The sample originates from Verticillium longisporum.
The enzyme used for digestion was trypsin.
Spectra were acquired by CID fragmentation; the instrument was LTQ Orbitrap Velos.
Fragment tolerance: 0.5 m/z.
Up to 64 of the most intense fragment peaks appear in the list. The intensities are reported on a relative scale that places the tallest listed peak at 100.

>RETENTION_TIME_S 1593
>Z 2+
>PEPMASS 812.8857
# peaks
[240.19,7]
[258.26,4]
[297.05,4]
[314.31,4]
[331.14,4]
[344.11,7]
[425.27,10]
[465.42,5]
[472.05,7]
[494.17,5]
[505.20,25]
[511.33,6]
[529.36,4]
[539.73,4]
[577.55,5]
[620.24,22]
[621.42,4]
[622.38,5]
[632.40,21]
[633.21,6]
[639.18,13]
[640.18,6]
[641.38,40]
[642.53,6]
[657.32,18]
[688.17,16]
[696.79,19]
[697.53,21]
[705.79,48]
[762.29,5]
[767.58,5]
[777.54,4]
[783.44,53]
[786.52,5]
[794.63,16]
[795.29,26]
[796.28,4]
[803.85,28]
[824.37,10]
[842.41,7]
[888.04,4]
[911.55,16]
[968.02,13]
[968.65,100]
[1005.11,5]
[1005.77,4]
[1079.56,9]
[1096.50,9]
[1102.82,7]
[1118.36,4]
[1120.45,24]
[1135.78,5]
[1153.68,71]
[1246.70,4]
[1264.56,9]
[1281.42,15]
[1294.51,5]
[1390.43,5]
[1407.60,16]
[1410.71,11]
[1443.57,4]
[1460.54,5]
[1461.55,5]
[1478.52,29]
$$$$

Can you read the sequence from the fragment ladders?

Precursor m/z 812.8857, charge 2+, neutral mass 1623.757 Da.

Series: y; read from: C-terminus; start: water plus a proton (19.018):
y ion 331.14: +312.12 = possibly R + R
y ion 505.20: +174.06 = possibly S + S
y ion 620.24: +115.04 = D
y ion 783.44: +163.20 = Y
y ion 911.55: +128.11 = K/Q
y ion 968.65: +57.10 = G
y ion 1096.50: +127.85 = K/Q
y ion 1153.68: +57.18 = G
y ion 1281.42: +127.74 = K/Q
y ion 1410.71: +129.29 = E
Final y -> MH+: 214.05 = a gap (could be D + V, or L/I + T, in either order)

b-ion ladder, read starting at the N-terminus, from a single proton (1.007):
b ion 344.11: +343.10 = a stretch of undetermined residues
b ion 472.05: +127.94 = K/Q
b ion 529.36: +57.31 = G
b ion 657.32: +127.96 = K/Q
b ion 842.41: +185.09 = a gap (could be A + N, or G + K/Q, in either order)
b ion 1120.45: +278.04 = a gap (could be D + Y, or F + M, or M + M(+15.99), in either order)
b ion 1294.51: +174.06 = possibly S + S
b ion 1407.60: +113.09 = L/I
b ion 1478.52: +70.92 = A
Last b -> MH+ - H2O (whole peptide): 128.23 = K/Q

So far the sequence reads <gap 214.05>E(K/Q)G(K/Q)G(K/Q)YD<gap 174.06>LA(K/Q), with masses in place of the unread parts. I and L are not distinguished.

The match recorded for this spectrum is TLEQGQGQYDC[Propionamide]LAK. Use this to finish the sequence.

- TL: calculated 214.132, observed 214.05
- C[Propionamide]: calculated 174.046, observed 174.06
The peptide's calculated mass is 1623.756 Da.

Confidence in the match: 0.90
Identified fragments: y8 at 968.65 | y10 at 1153.68 | y6 at 783.44 | y12^2+ at 705.79 | y11^2+ at 641.38 | b13 at 1478.52 | precursor-18^2+ at 803.85 | y4 at 505.20 | b10 at 1120.45 | y5 at 620.24 | y11-18^2+ at 632.40 | y12-18^2+ at 696.79 | b6 at 657.32 | y7 at 911.55 | b12 at 1407.60 | y11 at 1281.42 | b6-18 at 639.18 | y12 at 1410.71 | b8-18 at 824.37 | y11-17 at 1264.56 | y9-17 at 1079.56 | y9 at 1096.50 | b8 at 842.41 | b4 at 472.05 | b3 at 344.11 | b5-18 at 511.33 | b13-18 at 1460.54 | b11 at 1294.51 | b12-17 at 1390.43 | y13^2+ at 762.29 | b5 at 529.36 | y5 isotope at 621.42 | y3 at 331.14 | y3-17 at 314.31